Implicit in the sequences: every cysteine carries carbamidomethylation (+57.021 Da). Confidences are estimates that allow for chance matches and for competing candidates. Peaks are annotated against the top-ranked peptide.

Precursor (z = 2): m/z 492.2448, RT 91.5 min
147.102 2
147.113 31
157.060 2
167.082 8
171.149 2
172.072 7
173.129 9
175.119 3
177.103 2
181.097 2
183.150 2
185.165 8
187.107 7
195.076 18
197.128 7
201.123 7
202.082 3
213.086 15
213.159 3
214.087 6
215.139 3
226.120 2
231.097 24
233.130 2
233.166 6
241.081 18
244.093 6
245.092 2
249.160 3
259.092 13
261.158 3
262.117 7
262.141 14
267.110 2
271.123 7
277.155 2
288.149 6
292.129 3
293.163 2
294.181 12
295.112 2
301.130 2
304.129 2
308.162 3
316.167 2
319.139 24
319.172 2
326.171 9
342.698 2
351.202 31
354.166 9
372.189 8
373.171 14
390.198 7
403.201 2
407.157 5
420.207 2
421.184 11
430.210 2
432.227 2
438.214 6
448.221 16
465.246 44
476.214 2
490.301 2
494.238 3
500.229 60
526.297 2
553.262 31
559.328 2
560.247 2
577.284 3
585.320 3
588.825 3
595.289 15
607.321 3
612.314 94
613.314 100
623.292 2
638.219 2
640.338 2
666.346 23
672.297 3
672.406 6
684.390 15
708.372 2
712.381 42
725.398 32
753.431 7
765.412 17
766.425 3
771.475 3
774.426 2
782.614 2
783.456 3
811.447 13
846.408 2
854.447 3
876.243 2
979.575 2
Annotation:
y1: 147.113
y2: 294.181
y3: 351.202
y4: 465.246
y5: 612.314
y6: 725.398
y7: 854.447
b2: 259.092
y2-NH3: 277.155
y4-NH3: 448.221
y5-NH3: 595.289
y6-NH3: 708.372
b2-H2O: 241.081
b3-H2O: 354.166
b6-H2O: 672.297
a2: 231.097
int. FNG: 319.139
int. IFNG: 432.227
Rank 1: EEIFNGFK 99%
Chemical formula: C46H66N10O14 | Mass error: -1.0 ppm | Share of listed intensity explained: 38% | Bond coverage: 7 of 7 | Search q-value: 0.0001 | Organism: Bdellovibrio bacteriovorus | Precursor neutral mass: 982.475 Da | Stretches of unproven order: none

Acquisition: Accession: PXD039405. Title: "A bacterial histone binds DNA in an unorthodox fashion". Protease: trypsin. Spectra were acquired by HCD fragmentation.